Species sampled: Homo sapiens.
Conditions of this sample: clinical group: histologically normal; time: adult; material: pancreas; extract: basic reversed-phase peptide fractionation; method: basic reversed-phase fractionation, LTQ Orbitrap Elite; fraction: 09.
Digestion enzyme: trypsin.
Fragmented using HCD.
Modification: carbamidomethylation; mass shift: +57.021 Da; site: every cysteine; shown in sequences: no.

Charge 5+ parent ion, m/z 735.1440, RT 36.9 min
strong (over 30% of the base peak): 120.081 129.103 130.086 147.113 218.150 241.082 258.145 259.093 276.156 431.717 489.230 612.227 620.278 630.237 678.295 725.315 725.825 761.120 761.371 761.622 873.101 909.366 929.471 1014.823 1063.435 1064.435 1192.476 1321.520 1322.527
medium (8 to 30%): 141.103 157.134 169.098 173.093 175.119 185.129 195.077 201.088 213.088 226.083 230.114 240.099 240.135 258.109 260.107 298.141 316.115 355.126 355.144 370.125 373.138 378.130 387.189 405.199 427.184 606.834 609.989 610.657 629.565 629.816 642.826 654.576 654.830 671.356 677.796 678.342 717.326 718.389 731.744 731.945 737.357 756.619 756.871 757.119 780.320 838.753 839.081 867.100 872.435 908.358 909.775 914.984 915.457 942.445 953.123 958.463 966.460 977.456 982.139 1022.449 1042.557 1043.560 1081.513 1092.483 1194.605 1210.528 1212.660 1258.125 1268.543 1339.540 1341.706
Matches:
#1 QEEENPAEETGEEKQDTQEKEGILPERAEEAK picked at isotope +1	80%
#2 QEEENPAEETGEEKQDTQ[+0.9840]EKEGILPERAEEAK	5%
From protein: Alpha-endosulfine (ENSA, O43768)
Residues: 5-36
Protein's organism: Homo sapiens
Observed mass: 3670.684 Da (M+1 peak)
Assignments (best match): y1 +K 147.113, y2 +A 218.150, y8 929.471, y9 +L 1042.557, y11 +GI 1212.660, y11^2 606.834, y12 +E 1341.706, y12^2 671.356, y16^3 609.989, y22^3 838.753, y23^3 +T 872.435, y24^3 +E 915.457, y25^3 +E 958.463, y26^3 +A 982.139, b2 +QE 258.109, b5 +EEN 630.237, y1-H2O 129.103, y1-NH3 130.086, b2-H2O 240.099, b2-NH3 241.082, b3-NH3 370.125, b5-H2O 612.227, b7-H2O 780.320, b8-H2O 909.366, a2 230.114, internal PAE 298.141, internal GEE 316.115, internal EEN-H2O 355.126, internal EEN 373.138, internal EEK 387.189, internal PAEE 427.184, y22^3+i 839.081, y9+i 1043.560